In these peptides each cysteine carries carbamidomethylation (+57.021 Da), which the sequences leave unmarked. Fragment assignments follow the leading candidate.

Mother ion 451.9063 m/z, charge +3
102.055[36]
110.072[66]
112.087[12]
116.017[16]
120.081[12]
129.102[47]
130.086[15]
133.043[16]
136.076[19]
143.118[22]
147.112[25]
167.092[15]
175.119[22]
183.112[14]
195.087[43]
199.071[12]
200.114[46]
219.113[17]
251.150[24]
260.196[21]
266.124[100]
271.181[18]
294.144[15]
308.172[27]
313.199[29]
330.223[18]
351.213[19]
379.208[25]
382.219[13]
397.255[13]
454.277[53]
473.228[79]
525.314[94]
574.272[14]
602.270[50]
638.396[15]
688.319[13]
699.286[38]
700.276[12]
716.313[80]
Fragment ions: 102.055 = Imm-E | 110.072 = Imm-H | 112.087 = Imm-R-NH3 | 129.102 = y1-H2O | 130.086 = y1-NH3 | 133.043 = Imm-C(cam) | 147.112 = y1 | 167.092 = internal-GH-CO | 195.087 = internal-GH | 200.114 = b1 | 251.150 = internal-HL | 260.196 = y2 | 266.124 = internal-AGH | 308.172 = internal-GHL | 313.199 = b2 | 379.208 = internal-IAGH | 397.255 = y3 | 454.277 = y4 | 473.228 = b3 | 525.314 = y5 | 574.272 = a4 | 602.270 = b4 | 638.396 = y6 | 688.319 = a5 | 699.286 = b5-NH3 | 716.313 = b5
Leading candidate: (+43.01)-RLCENIAGHLK
Certainty: high
Modifications: carbamylation on the N-terminus
Elemental formula: C56H96N20O17S
Bonds covered: 10 of 10
Source protein: Catalase (CAT, P04040)
Measured neutral mass: 1352.697 Da
Stretches of unproven order: none

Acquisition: Organism(s): Homo sapiens. Conditions of this sample: material: lung tissue; clinical group: adjacent non-tumor lung; method: label-free LC-MS/MS, Q Exactive, basic reversed-phase fractionation; fraction: bRPLC fraction 06. Protease: trypsin. Tandem mass spectra were obtained by HCD.